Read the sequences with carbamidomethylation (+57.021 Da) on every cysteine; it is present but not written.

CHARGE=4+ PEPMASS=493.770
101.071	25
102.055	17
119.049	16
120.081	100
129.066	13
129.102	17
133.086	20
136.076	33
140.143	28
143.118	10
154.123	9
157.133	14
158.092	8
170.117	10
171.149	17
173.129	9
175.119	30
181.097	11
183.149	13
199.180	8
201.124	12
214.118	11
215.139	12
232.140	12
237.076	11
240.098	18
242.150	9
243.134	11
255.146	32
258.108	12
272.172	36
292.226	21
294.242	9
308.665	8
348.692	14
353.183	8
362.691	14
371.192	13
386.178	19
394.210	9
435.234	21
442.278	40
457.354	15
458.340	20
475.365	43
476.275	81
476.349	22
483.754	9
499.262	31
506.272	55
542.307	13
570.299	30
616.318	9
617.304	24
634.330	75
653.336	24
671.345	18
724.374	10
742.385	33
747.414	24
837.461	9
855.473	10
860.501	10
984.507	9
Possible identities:
1. NRDLATALEQLLQAYPR | 0.99
PTMs: none; Formula: C86H142N26O27; Bonds covered: 14 of 16; Protein match: BH3-interacting domain death agonist (BID, P55957); Residues: 124-140; Species: Homo sapiens; Measured neutral mass: 1971.051 Da; Order not shown by the fragments: N1-D3
Peak annotations: y5 634.330; y4 506.272; y2 272.172; b7 742.385; imm. Y 136.076; y2-NH3 255.146; b4 499.262; y1 175.119; b5 570.299; imm. Q 101.071; y6 747.414; y5-NH3 617.304; b6-H2O 653.336; y3 435.234; b3 386.178; int. EQ-H2O 240.098; b6 671.345; imm. E 102.055; b7-H2O^2+ 362.691; a5 542.307; int. LEQ 371.192; int. LE-CO 215.139; int. EQ 258.108; int. LE 243.134; b7-H2O 724.374; b8 855.473; y7 860.501; int. QL 242.150; b9-H2O^2+ 483.754; b8-H2O 837.461; b9 984.507; y1-NH3 158.092; int. LEQ-H2O 353.183

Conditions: Organism(s): Homo sapiens. Protease used: trypsin. Dissociation method: HCD.